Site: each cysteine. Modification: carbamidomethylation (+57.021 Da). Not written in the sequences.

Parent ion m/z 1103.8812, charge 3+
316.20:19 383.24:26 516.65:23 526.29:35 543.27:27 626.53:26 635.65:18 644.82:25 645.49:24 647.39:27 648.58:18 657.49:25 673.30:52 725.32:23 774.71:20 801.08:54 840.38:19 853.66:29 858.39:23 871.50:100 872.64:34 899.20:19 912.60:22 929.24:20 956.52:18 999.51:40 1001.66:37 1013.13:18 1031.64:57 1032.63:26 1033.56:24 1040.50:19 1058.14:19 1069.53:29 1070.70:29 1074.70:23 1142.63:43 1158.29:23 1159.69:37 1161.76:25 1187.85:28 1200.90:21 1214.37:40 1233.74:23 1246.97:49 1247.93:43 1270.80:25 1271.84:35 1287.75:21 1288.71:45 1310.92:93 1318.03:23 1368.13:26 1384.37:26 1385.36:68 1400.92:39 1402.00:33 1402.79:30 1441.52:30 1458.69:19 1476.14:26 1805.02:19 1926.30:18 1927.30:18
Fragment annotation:
383.24: y3
774.71: y6
871.50: y7
1031.64: y8
516.65: y8++
1159.69: y9
1287.75: y10
1400.92: y11
1161.76: y19++
1246.97: y21++
1310.92: y22++
1384.37: y23++
1441.52: y24++
543.27: b5
1200.90: b11
657.49: b12++
853.66: y7-H2O
1142.63: y9-NH3
1270.80: y10-NH3
526.29: b5-NH3
858.39: b8-NH3
1069.53: b10-H2O
1070.70: b10-NH3
801.08: b15-H2O++
872.64: y7 13C
1032.63: y8 13C
1402.00: y11 13C
Match: LGEENFQGLVLIAFSQYLQQCPFDEHVK
Match confidence: 99%
Also possible: n/a
Modifications: only the fixed ones
Chemical formula: C151H225N37O45S
Mass error: +1.3 ppm
Explained intensity: 50%
Backbone bonds with an ion: 14 of 27

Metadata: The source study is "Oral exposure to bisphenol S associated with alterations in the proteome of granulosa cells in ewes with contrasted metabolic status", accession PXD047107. Sampled organism(s): Ovis aries. Protease used: trypsin. Spectra from LTQ Orbitrap Velos. Fragment m/z values are accurate only to about 0.5.